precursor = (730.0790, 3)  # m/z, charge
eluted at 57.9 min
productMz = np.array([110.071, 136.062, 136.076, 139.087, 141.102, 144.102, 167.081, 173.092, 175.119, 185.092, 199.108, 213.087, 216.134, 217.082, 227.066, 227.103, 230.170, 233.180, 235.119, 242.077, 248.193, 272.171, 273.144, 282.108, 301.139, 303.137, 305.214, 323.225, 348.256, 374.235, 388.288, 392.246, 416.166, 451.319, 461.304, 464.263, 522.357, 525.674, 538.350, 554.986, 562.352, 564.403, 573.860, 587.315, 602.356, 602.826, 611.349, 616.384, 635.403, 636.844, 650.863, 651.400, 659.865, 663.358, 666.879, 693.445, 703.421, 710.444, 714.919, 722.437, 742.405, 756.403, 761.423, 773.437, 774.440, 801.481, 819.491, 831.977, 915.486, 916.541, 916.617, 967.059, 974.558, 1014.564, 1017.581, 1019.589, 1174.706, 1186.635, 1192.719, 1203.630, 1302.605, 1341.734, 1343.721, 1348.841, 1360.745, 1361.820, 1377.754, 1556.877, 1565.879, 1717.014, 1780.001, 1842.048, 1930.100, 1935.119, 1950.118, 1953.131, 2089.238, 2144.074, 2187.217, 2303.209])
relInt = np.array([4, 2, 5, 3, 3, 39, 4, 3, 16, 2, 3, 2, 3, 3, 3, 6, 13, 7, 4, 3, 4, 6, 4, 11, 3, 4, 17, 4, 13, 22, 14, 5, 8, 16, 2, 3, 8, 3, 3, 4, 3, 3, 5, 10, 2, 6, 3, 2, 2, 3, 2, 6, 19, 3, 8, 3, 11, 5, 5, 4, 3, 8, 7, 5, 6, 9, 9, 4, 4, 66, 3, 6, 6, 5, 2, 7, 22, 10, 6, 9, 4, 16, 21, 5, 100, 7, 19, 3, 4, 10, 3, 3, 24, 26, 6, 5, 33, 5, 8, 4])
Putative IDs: {"(+304.21)-S(+79.97)PAEAK(+304.21)PPAEAK(+304.21)": 0.99}
Theoretical neutral mass: 2187.2122 Da
Precursor error: +1.3 ppm
Share of listed intensity explained: 21%
Source protein: Neurofilament heavy polypeptide (Nefh, P16884)
Species: Rattus norvegicus
Assignments: 305.214 (whole tag) | 451.319 (y1) | 522.357 (y2) | 636.844 (b6^2+) | 651.400 (y3) | 710.444 (y8^2+) | 722.437 (y4) | 742.405 (b5-H3PO4) | 801.481 (y5-H2O) | 819.491 (y5) | 916.541 (y6) | 1174.706 (b6-H3PO4) | 1348.841 (y7) | 1717.014 (y11)

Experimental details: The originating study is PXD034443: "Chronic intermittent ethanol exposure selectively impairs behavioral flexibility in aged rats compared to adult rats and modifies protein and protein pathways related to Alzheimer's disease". organism=Rattus norvegicus. Sample details: material: hippocampus; time: aged (70 weeks old at start); extract: phosphopeptide enrichment; tmt mix: ethanol gavage and water gavage rats; fraction: 11. Cleavage enzyme: trypsin. The mass spectrometer used for acquisition was Q Exactive HF.